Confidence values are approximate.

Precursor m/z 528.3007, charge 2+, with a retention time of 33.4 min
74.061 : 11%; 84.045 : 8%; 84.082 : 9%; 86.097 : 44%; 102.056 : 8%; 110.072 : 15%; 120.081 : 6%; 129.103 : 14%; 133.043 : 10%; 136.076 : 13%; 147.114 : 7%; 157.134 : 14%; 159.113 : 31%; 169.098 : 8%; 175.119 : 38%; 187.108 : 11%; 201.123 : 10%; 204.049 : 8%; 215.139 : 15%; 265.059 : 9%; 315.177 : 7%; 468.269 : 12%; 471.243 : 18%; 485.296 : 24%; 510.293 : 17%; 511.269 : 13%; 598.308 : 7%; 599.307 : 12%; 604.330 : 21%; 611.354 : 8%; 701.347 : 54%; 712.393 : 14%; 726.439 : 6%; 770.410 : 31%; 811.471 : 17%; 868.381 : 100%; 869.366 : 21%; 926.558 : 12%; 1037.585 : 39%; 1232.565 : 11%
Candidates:
1) ESIAAVPGRR (confidence 90%)
Modified residues: none
Elemental formula: C44H78N16O14
Calculated mass: 1054.5883 Da
Precursor error: -1.4 ppm
Bonds covered: 4 of 9
Source protein: Bromodomain adjacent to zinc finger domain protein 2A (BAZ2A, Q9UIF9)
Residues: 1060-1069
Fragment ions: y1 (175.119), y4 (485.296), y7 (726.439), y9 (926.558), y4-NH3 (468.269), a1 (102.056), imm E-H2O (84.045), imm L/I (86.097)

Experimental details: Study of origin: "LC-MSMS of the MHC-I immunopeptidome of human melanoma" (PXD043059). The sample was taken from Homo sapiens. Digestion enzyme: none used. Which instrument? orbitrap.